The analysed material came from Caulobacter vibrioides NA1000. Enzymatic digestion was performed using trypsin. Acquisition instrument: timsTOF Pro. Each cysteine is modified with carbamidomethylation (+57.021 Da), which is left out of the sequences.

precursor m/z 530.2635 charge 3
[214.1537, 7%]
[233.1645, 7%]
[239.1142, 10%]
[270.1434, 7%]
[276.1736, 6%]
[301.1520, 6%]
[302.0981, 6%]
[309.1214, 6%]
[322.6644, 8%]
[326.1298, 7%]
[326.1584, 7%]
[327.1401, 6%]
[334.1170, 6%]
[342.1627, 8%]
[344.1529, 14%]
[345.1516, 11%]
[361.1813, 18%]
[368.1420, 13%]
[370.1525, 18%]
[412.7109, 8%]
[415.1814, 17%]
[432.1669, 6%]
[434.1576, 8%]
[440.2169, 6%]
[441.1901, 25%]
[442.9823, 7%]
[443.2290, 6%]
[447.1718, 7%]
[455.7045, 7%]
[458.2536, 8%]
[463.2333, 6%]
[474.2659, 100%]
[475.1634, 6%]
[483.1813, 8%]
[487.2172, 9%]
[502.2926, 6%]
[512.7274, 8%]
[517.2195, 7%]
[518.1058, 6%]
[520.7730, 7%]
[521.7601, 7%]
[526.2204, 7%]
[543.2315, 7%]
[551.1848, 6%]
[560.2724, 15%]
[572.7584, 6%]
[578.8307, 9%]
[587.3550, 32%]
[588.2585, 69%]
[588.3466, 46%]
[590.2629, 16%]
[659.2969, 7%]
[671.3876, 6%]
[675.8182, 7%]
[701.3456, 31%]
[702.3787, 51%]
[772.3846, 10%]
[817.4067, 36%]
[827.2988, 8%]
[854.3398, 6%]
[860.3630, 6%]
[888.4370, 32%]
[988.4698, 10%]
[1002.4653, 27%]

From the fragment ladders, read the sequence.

Precursor at m/z 530.2635 and 3+, hence neutral mass 1587.769 Da.

y series (read from the C-terminus; start 19.018, water plus a proton):
y ion 361.1813: +342.1635 = maybe R + W; order not shown
y ion 474.2659: +113.0846 = L/I
y ion 587.3550: +113.0891 = L/I
y ion 702.3787: +115.0237 = D
y ion 817.4067: +115.0280 = D
y ion 888.4370: +71.0303 = A
Last y -> MH+ (whole peptide): 700.34 = an unresolved gap

From the N-terminus, the b series, with one proton (1.007) as its origin:
b2 239.1142: +238.1069 = maybe H + T; order not shown
b3 370.1525: +131.0383 = M
b4 441.1901: +71.0376 = A
b5 588.2585: +147.0684 = F
b6 701.3456: +113.0871 = L/I
b7 772.3846: +71.0390 = A

Putting the steps together: {238.1069}MAFLADDLL{342.1635}. This is not a full sequence. Each L may be isoleucine.

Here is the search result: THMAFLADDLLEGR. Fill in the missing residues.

238.1069 Da is TH, whose residues add up to 238.107.
342.1635 Da is EGR, whose residues add up to 342.165.
Whole peptide: calculated 1587.772 Da, measured 1587.769.

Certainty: almost certain
Matched peaks: 361.18 = y3, 474.27 = y4, 587.36 = y5, 702.38 = y6, 817.41 = y7, 888.44 = y8, 239.11 = b2, 370.15 = b3, 441.19 = b4, 588.26 = b5, 701.35 = b6, 772.38 = b7, 344.15 = y3-NH3, 342.16 = a3, 302.10 = internal-ADD, 415.18 = internal-LADD, 463.23 = internal-MAFL